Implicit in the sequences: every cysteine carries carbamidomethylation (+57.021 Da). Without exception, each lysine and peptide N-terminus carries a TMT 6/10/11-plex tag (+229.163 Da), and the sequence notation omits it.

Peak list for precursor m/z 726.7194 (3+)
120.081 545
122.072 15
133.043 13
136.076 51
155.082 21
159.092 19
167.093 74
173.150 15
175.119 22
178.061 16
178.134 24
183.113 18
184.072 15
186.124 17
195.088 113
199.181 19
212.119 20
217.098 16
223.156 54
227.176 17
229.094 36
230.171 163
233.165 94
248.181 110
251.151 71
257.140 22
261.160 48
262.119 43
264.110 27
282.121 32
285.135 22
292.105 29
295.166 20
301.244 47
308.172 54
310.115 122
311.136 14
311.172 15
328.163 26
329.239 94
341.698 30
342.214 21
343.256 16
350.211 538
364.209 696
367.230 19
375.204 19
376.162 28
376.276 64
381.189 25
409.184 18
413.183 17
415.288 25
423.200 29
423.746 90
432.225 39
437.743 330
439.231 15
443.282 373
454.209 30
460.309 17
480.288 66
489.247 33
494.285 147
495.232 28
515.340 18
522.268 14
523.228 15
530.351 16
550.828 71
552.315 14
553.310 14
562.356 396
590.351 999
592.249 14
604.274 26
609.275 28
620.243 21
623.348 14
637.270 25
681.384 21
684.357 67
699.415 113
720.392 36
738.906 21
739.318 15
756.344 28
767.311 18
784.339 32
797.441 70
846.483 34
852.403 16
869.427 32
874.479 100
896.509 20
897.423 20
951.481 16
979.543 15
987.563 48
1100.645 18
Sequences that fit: {"VNFHFILFNNVDGHLY": "99%"}
PTMs: only the fixed ones
Chemical formula: C102[13C]4H149N24[15N]O25
Calculated mass: 2177.1261 Da
Precursor mass error: +4.7 ppm
Matched intensity: 71%
Backbone bonds with an ion: 12 of 15
Protein: Ubiquitin carboxyl-terminal hydrolase isozyme L1 (Uchl1, Q9R0P9)
Location: 158-173
Cleavage: one end was not made by the enzyme
Order taken from the database: F8-N9, N10-V11, L15-Y16
Ion assignments: 120.08 [immonium F] | 136.08 [immonium Y] | 167.09 [int. GH-CO] | 195.09 [int. GH] | 199.18 [int. IL-CO] | 223.16 [int. HL-CO] | 227.18 [int. IL] | 229.09 [int. NN] | 230.17 [cleaved tag] | 233.17 [int. FI-CO] | 251.15 [int. HL] | 257.14 [int. FH-CO] | 261.16 [int. FI] | 262.12 [int. NF] | 285.14 [int. FH] | 295.17 [y2+] | 301.24 [a1+] | 308.17 [int. GHL] | 310.12 [int. DGH] | 328.16 [int. NNV] | 329.24 [b1+] | 364.21 [b4++] | 375.20 [int. LFN] | 376.16 [int. FNN] | 409.18 [int. VDGH] | 415.29 [a2+] | 423.20 [int. DGHL] | 432.23 [y3+] | 437.74 [b5++] | 443.28 [b2+] | 489.25 [y4+] | 494.29 [b6++] | 550.83 [b7++] | 562.36 [a3+] | 590.35 [b3+] | 604.27 [y5+] | 681.38 [b9++] | 846.48 [a5+] | 874.48 [b5+] | 987.56 [b6+] | 1100.65 [b7+]

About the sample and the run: The sample derives from Mus musculus. Recorded for this sample: material: spinal cord, Triton X-100 insoluble fraction; extract: 0.5% Triton X-100 insoluble fraction. For digestion, trypsin was used. Run on Orbitrap Fusion Lumos.